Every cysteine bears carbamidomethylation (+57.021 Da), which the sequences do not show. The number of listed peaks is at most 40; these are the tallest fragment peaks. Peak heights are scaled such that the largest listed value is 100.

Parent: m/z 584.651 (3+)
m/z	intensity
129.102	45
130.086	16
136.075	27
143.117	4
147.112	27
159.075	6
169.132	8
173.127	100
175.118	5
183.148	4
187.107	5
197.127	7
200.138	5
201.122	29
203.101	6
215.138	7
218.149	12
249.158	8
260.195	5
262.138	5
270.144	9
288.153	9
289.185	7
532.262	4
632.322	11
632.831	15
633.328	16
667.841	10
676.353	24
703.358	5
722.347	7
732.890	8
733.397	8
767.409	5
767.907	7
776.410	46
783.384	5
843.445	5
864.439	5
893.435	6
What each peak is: 147.112 (y1 +K); 218.149 (y2 +A); 289.185 (y3 +A); 843.445 (y9); 632.831 (y13²⁺); 676.353 (y14²⁺ +S); 732.890 (y15²⁺ +L); 776.410 (y16²⁺ +S); 201.122 (b2 +SI); 288.153 (b3 +S); 129.102 (y1-H2O); 130.086 (y1-NH3); 200.138 (y2-H2O); 667.841 (y14-NH3²⁺); 767.409 (y16-H2O²⁺); 270.144 (b3-H2O); 173.127 (a2); 159.075 (int GT); 633.328 (y13²⁺ 13C); 733.397 (y15²⁺ 13C); 767.907 (y16-H2O²⁺ 13C)
Likeliest peptide: SISLSGHRAPIGTGEAAK
Confidence: 99%
Close rivals: none in contention
PTMs: none | Monoisotopic mass: 1750.9326 Da | Cleavages seen: 8 of 17 | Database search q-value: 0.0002 | Measured neutral mass: 1750.931 Da | Order taken from the database: S1-I2, G6-A9, P10-E15

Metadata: Sample details: organism: Homo sapiens; material: dental calculus (archaeological). The digest was prepared with trypsin. Instrument: Q Exactive Plus (fragmentation by HCD).